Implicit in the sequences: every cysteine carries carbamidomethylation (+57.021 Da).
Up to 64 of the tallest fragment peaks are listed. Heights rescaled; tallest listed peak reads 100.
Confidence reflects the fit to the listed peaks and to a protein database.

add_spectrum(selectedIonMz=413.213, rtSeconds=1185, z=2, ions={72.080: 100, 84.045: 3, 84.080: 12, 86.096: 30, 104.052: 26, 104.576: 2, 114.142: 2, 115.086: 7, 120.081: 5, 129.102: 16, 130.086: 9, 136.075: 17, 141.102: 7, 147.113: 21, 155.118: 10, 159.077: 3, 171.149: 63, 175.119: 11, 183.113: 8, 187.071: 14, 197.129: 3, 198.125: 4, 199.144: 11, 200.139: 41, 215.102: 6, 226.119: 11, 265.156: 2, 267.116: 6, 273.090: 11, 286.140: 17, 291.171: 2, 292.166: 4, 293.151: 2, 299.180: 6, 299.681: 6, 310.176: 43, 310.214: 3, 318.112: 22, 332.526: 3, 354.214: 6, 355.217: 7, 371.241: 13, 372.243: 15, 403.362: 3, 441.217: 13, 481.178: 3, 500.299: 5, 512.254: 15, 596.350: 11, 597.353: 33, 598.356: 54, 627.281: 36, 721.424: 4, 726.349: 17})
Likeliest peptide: VVDAMYK
Reliability: 99%
Could also be: -
Mods: none; Share of listed intensity explained: 58%; Cleavages seen: 6 of 6; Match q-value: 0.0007; Organism: Toxoplasma gondii; Observed mass: 824.411 Da
Explained peaks: immonium V (72.08); a2 (171.15); y2 (310.18); y5 (627.28); immonium M (104.05); internal-DAM (318.11); y1 (147.11); y6 (726.35); internal-VDA (286.14); immonium Y (136.08); y1-H2O (129.10); y4 (512.25); internal-DA (187.07); y3 (441.22); immonium K-NH3 (84.08); b2 (199.14); y1-NH3 (130.09); internal-VD (215.10); y2-H2O (292.17); internal-DA-CO (159.08); internal-DAMY (481.18); y2-NH3 (293.15)

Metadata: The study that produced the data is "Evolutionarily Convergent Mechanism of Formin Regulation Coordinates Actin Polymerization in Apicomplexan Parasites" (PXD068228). organism=Toxoplasma gondii ME49. Sample details: strain: ME49; extract: in-gel tryptic digest. The protein sample was treated with trypsin for digestion. Acquired on Orbitrap Eclipse.